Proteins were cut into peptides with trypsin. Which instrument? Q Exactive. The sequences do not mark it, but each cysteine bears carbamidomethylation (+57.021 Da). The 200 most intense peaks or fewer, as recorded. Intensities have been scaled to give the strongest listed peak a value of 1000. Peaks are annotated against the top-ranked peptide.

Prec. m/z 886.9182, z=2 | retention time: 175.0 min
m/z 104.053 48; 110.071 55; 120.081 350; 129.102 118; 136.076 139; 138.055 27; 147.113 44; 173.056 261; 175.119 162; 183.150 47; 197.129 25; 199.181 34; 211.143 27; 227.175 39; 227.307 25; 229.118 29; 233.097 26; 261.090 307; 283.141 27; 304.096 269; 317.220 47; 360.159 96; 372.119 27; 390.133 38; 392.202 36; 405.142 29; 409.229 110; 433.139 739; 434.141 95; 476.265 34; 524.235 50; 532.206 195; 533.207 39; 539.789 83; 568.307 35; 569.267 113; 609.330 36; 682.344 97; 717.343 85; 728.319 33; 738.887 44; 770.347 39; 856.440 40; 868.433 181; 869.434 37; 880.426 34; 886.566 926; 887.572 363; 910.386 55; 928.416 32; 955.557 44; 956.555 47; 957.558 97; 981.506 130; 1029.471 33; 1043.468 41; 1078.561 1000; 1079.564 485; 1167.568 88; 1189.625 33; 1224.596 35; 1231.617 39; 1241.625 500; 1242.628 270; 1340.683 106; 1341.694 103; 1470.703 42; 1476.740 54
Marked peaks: 175.119 is y1 +R, 409.229 is y3 +PH, 569.267 is y4 +C, 682.344 is y5 +L, 868.433 is y6 +W, 981.506 is y7 +L, 1078.561 is y8 +P, 539.789 is y8(2+), 1241.625 is y9 +Y, 1340.683 is y10 +V, 173.056 is b1 +(carb)-E, 304.096 is b2 +M, 433.139 is b3 +E, 532.206 is b4 +V, 392.202 is y3-NH3, 1224.596 is y9-NH3, 405.142 is a3, 183.150 is internal PL-CO, 211.143 is internal PL, 229.118 is internal EV, 233.097 is internal ME-CO, 261.090 is internal ME, 360.159 is internal MEV, 104.053 is M immonium, 110.071 is H immonium, 136.076 is Y immonium, 434.141 is b3 iso1, 533.207 is b4 iso1, 869.434 is y6 iso1, 1079.564 is y8 iso1, 1242.628 is y9 iso1, 1341.694 is y10 iso1
Interpretation: (carb)-EMEVYPLWLCPHR 90%
Modifications: carbamylation on the N-terminus | Chemical formula: C80H117N21O21S2 | Error: +2.5 ppm | Cleavages seen: 11 of 12 | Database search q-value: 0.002 | Protein: Delta(24)-sterol reductase (SHCRBa_119_B13_F_300, A0A059Q183) | Position in protein: 412-424 | Measured neutral mass: 1771.822 Da